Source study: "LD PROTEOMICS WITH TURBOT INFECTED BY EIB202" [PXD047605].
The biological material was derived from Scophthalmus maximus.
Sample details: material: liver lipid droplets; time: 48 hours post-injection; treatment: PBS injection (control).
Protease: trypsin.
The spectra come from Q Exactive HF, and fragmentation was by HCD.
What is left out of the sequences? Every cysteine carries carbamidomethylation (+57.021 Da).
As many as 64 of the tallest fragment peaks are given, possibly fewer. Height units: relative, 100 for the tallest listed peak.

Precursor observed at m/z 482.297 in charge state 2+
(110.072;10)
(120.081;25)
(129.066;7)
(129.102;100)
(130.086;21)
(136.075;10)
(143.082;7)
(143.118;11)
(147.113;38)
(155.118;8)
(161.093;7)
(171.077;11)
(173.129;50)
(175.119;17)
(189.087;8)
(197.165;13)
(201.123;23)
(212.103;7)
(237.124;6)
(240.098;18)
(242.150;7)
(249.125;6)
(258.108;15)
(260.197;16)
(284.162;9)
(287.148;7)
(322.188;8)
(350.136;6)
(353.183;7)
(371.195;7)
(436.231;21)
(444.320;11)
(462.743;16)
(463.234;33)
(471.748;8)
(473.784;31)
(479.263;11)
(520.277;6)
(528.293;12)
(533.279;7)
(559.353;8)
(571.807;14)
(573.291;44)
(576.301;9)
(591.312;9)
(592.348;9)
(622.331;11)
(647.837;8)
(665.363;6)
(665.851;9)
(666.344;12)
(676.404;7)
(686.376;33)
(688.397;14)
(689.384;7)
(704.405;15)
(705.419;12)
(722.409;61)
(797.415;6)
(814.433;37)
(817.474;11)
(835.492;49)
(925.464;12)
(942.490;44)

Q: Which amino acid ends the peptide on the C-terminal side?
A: Lysine, K.

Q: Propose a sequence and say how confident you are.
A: KLYDALLK - 0.99

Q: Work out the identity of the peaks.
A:
| m/z | ion |
|---|---|
| 129.102 | y1-18 |
| 130.086 | y1-17 |
| 136.075 | Y immonium |
| 147.113 | y1 |
| 260.197 | y2 |
| 350.136 | int YDA |
| 444.320 | y4 |
| 473.784 | prec-17(2+) |
| 520.277 | b4 |
| 559.353 | y5 |
| 591.312 | b5 |
| 676.404 | a6 |
| 704.405 | b6 |
| 722.409 | y6 |
| 817.474 | b7 |
| 835.492 | y7 |
Probable co-eluting peptide: LSTSIQQLHNFR/3 at m/z 481.93, with y1 175.119, b2 201.123, y2 322.188, y3 436.231, y4 573.291, y5 686.376, y6 814.433, y7 942.490